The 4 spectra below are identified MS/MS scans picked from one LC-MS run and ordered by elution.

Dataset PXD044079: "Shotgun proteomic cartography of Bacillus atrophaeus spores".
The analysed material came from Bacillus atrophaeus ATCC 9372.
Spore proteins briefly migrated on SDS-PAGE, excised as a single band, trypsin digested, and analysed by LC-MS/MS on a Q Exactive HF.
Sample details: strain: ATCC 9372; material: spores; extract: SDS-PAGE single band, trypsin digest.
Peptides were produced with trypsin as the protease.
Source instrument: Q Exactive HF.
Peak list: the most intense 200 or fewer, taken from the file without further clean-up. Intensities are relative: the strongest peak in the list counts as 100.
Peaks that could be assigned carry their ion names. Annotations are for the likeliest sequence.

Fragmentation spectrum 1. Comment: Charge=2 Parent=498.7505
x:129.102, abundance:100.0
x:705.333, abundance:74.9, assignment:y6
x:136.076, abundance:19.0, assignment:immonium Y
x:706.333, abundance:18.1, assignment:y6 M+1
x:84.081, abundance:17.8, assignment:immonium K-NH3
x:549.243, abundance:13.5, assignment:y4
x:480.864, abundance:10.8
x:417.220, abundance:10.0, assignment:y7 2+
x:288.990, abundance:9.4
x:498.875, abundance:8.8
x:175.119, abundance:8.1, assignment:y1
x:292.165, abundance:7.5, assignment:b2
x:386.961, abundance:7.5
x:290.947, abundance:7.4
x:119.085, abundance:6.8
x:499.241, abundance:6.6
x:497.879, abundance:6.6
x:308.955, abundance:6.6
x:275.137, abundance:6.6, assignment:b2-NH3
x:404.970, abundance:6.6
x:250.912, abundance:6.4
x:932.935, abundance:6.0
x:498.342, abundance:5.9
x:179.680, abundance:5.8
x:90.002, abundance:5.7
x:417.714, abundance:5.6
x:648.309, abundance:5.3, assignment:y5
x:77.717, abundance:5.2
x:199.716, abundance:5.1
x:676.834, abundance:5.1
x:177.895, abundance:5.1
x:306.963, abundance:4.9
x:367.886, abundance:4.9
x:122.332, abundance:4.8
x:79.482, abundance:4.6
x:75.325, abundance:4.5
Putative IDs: {"YKGVVC[Carbamidomethyl]DR": "99%"}
Cleavages seen: 5 of 7; Measured neutral mass: 995.486 Da; Order not fixed by the main ion series: V5-D7

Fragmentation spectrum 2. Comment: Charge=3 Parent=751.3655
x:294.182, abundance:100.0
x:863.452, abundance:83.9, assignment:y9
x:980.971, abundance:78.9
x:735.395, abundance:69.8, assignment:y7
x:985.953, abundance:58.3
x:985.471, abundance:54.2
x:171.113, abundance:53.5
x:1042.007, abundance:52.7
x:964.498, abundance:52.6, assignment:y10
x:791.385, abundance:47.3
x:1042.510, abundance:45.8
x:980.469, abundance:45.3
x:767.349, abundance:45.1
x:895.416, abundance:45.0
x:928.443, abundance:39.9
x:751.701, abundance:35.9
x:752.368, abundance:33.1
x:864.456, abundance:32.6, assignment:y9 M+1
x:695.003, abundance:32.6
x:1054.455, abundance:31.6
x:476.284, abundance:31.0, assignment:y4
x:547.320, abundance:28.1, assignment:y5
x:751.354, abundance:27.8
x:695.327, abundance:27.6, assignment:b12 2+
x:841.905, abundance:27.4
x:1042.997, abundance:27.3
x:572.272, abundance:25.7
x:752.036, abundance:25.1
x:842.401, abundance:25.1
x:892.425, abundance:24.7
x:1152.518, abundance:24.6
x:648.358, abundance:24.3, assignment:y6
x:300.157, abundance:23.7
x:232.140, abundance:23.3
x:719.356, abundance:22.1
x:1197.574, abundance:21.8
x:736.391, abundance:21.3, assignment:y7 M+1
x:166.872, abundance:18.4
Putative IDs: {"DGNTYHKIETETGASTATISR": "90%"}
Cleavages seen: 6 of 20; Measured neutral mass: 2251.075 Da; Order not fixed by the main ion series: D1-E11, G13-A14, T18-R21

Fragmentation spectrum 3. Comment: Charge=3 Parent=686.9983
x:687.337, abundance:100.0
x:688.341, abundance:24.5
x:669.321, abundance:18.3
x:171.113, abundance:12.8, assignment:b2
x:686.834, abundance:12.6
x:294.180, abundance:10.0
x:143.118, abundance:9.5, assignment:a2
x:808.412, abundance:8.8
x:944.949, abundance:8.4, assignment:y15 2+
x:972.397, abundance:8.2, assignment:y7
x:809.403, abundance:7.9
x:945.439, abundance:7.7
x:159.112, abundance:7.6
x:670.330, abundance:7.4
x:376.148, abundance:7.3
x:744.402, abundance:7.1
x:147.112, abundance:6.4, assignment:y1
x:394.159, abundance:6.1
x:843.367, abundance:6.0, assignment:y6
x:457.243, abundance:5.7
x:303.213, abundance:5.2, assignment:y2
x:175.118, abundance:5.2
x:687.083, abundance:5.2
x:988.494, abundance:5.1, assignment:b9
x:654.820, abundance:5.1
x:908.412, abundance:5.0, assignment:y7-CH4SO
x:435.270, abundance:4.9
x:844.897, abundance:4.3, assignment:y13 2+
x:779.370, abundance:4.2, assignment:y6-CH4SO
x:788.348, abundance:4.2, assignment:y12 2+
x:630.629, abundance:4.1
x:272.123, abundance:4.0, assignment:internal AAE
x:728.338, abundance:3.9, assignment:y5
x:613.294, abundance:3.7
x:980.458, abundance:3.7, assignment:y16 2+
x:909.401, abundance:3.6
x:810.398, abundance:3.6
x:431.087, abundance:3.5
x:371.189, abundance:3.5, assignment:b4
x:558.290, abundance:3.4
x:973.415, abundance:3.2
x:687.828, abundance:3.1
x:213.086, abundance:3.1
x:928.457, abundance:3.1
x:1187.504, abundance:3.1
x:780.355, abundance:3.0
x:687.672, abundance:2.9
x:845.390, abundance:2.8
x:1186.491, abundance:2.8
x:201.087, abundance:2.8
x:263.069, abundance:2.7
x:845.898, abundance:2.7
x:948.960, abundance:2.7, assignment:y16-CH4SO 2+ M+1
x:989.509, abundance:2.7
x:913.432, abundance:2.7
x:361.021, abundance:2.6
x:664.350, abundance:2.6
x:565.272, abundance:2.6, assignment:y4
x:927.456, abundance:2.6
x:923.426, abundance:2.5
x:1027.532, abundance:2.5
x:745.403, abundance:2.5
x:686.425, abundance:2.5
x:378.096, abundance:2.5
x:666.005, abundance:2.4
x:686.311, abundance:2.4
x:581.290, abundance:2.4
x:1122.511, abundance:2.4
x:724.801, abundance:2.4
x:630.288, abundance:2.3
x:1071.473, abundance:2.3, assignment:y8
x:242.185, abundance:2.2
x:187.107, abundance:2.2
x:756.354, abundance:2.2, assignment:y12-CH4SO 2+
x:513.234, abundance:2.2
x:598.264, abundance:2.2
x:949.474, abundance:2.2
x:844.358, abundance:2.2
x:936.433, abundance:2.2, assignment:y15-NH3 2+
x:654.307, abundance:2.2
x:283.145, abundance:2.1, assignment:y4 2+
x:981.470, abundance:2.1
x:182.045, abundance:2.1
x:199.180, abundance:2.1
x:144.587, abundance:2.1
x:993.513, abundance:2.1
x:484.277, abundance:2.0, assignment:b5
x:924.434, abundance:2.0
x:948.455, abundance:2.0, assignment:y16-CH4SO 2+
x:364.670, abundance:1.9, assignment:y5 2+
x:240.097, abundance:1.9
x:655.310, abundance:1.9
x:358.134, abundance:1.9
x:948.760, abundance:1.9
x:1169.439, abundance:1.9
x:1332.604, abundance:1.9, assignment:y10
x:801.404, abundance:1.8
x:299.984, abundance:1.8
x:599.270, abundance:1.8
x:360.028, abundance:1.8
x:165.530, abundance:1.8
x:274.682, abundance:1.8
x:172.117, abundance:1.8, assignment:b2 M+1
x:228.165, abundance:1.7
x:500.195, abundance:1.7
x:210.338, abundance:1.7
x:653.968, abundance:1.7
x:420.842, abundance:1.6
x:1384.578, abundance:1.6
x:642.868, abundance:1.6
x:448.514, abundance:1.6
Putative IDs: {"VAAELKDFNVEDYM[Oxidation]DRK": "99%"}
Cleavages seen: 12 of 16; Measured neutral mass: 2057.973 Da; Order not fixed by the main ion series: A3-E4, K6-D7, F8-N9, M14-D15

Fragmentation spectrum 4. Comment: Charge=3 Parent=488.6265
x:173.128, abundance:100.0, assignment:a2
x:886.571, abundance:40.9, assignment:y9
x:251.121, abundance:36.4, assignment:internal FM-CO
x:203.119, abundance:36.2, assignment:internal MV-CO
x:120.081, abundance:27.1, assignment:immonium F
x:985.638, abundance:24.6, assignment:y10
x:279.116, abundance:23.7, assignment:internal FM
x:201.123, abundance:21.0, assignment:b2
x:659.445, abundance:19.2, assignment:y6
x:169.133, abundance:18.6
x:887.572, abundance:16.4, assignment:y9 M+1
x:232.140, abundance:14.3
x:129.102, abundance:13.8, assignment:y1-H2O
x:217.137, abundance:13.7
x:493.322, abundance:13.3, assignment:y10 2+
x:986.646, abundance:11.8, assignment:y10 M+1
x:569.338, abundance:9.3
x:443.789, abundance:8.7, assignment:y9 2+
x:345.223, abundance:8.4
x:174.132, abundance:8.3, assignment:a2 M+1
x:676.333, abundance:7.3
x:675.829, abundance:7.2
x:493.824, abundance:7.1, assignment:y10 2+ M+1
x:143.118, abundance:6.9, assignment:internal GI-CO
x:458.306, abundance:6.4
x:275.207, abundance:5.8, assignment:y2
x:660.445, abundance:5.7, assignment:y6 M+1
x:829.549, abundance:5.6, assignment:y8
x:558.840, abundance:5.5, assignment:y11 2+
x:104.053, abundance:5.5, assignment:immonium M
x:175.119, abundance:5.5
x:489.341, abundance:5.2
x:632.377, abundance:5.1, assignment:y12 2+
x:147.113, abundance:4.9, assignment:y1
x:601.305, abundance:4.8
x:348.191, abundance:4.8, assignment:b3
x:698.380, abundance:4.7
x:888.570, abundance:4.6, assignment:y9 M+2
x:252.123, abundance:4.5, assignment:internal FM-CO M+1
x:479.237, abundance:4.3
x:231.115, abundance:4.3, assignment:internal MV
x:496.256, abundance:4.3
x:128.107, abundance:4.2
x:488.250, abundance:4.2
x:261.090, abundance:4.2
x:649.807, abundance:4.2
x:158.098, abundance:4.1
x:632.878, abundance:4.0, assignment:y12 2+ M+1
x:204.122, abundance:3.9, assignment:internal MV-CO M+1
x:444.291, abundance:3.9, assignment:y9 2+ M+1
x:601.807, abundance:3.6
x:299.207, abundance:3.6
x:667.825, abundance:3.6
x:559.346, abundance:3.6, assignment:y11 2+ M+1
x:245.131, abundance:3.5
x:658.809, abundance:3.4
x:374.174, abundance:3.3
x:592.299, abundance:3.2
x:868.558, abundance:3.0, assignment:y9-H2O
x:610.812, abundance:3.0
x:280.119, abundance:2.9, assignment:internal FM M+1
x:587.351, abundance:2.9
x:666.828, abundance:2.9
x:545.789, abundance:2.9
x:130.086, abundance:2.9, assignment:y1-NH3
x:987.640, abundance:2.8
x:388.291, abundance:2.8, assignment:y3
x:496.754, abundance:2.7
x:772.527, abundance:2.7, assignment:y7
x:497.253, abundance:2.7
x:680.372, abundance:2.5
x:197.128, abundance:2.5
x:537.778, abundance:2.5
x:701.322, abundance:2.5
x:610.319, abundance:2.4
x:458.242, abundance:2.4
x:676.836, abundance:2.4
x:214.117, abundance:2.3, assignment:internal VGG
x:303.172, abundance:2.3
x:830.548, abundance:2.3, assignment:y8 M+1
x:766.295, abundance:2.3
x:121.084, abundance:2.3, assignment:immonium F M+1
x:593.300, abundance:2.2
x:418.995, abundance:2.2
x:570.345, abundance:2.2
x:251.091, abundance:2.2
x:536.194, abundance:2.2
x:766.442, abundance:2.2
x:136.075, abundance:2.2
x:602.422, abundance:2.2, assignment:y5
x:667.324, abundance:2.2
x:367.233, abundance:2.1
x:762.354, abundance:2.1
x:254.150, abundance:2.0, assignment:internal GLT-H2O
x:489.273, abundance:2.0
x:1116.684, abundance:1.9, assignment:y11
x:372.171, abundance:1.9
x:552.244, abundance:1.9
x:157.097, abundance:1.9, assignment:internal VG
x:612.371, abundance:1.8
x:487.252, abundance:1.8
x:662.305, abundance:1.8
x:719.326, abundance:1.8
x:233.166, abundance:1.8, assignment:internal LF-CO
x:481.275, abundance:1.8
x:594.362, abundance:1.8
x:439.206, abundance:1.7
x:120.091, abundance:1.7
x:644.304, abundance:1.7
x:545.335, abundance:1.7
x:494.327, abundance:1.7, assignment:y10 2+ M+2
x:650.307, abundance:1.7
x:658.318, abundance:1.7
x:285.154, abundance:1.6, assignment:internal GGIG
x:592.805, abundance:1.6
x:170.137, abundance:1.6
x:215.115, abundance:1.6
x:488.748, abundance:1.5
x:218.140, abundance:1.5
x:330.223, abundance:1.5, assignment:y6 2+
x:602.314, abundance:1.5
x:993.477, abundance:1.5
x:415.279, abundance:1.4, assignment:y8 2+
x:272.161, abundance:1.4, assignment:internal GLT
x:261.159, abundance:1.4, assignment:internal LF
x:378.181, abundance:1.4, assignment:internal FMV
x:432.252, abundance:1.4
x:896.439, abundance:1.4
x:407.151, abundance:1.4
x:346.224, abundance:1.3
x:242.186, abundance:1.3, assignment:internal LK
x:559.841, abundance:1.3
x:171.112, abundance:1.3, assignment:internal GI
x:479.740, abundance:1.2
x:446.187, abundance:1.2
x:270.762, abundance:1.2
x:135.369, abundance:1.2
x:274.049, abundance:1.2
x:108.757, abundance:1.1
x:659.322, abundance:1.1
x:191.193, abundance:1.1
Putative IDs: {"SLFMVGGIGLTLKK": "99%"}
Cleavages seen: 11 of 13; Measured neutral mass: 1462.858 Da; Order not fixed by the main ion series: S1-L2, L10-T11